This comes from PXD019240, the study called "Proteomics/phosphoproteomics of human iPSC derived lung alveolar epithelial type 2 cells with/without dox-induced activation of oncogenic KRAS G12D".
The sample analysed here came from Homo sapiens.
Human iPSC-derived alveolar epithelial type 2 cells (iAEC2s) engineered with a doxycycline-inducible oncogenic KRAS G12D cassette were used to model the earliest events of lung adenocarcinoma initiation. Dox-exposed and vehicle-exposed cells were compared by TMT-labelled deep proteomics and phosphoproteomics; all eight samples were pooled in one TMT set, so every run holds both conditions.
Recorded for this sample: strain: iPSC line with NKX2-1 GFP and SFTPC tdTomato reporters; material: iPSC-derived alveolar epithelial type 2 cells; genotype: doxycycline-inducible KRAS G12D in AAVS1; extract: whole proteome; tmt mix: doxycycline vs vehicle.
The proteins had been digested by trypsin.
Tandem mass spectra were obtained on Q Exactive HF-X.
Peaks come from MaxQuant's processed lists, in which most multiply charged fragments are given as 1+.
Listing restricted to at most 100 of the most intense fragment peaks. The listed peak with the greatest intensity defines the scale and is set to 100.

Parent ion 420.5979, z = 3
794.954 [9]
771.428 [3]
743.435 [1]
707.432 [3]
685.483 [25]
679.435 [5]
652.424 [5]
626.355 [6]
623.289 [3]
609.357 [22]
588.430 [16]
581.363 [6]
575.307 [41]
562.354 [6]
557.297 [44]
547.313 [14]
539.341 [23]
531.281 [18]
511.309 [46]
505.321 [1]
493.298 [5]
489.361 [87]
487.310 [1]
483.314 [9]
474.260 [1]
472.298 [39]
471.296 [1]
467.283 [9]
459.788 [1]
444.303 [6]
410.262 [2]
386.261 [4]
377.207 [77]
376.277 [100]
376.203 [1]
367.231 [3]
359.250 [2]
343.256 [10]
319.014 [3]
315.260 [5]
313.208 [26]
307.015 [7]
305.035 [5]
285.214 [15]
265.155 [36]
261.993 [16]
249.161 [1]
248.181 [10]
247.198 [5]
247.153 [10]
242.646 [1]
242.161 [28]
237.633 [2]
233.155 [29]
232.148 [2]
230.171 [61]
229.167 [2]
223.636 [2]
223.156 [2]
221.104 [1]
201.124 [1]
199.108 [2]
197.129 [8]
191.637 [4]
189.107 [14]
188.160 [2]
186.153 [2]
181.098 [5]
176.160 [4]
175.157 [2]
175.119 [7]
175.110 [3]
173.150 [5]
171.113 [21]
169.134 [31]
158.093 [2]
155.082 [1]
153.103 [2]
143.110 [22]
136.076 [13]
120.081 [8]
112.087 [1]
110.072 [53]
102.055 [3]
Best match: (+229.16)-M(+15.99)PTPVIK(+229.16)
Assignment confidence: 0.99
Mods: a TMT 6/10/11-plex tag on the N-terminus, oxidation on M1 and a TMT 6/10/11-plex tag on K7
Chemical formula: C52[13C]8H104N10[15N]2O14S
Calculated monoisotopic mass: 1258.7725 Da
Backbone bonds with an ion: 6 of 6
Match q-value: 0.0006
Species: Homo sapiens
Order taken from the database: none
Peak assignments: {"y4(3+)": 229.167, "cleaved tag": 230.171, "y1-NH3": 359.250, "y1": 376.277, "b1": 377.207, "b2-CH4SO": 410.262, "b2": 474.260, "y2": 489.361, "b3-CH4SO": 511.309, "a3": 547.313, "b3-H2O": 557.297, "b3": 575.307, "y3": 588.430, "y4": 685.483, "b5-CH4SO": 707.432, "a5": 743.435, "b5": 771.428}